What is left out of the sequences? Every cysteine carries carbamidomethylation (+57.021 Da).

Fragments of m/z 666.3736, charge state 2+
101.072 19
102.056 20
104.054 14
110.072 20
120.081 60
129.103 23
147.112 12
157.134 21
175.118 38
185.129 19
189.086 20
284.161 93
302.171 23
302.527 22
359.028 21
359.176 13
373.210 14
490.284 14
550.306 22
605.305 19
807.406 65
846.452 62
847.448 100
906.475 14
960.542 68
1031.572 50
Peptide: STIALGALDALMR (almost certain, 99%)
Molecular formula: C57H102N16O18S | Theoretical neutral mass: 1330.7279 Da | Mass error: +3.6 ppm | Intensity explained: 34% | Bonds covered: 7 of 12 | Precursor neutral mass: 1330.733 Da
Identified fragments:
ion	m/z
b3-H2O	284.161
y8	846.452
y1	175.118
b3	302.171
b2	189.086
y5	605.305
y4	490.284
b4	373.210
Imm-M	104.054

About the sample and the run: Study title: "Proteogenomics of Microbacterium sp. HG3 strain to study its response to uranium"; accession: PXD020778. The biological source of the sample is Microbacterium sp. The sample: strain: HG3. The proteins had been digested by trypsin. The mass spectrometer used for acquisition was Q Exactive HF.